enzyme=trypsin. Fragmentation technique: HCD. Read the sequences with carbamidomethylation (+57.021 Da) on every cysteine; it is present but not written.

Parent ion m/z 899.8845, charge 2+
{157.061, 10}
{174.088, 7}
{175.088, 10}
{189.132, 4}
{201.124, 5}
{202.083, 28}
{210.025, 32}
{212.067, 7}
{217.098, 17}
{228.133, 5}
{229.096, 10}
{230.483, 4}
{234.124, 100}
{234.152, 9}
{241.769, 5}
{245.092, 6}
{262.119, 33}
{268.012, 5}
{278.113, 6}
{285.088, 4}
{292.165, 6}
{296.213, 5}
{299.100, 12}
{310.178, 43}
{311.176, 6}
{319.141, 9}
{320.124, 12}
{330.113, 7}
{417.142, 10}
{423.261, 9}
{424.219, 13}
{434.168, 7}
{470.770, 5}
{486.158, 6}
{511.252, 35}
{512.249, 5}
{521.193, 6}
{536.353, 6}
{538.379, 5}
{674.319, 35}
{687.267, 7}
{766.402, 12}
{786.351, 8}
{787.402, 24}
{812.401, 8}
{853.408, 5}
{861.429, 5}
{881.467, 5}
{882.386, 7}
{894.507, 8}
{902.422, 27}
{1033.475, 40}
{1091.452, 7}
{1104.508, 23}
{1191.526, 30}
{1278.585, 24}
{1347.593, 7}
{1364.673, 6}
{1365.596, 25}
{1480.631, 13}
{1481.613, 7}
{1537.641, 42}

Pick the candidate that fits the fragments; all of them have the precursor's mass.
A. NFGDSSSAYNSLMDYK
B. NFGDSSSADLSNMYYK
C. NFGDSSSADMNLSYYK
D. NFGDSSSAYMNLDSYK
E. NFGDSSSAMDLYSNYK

The peptide is NFGDSSSAMDLYSNYK (E).

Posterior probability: 99%
Annotated peaks: 174.088: internal SN-CO, 202.083: internal SN, 234.124: a2+, 245.092: b2-NH3+, 262.119: b2+, 278.113: internal NY, 292.165: y2-H2O+, 310.178: y2+, 319.141: b3+, 320.124: internal FGD, 417.142: b4-NH3+, 424.219: y3+, 434.168: b4+, 511.252: y4+, 521.193: b5+, 674.319: y5+, 787.402: y6+, 902.422: y7+, 1033.475: y8+, 1104.508: y9+, 1191.526: y10+, 1278.585: y11+, 1347.593: y12-H2O+, 1365.596: y12+, 1480.631: y13+, 1537.641: y14+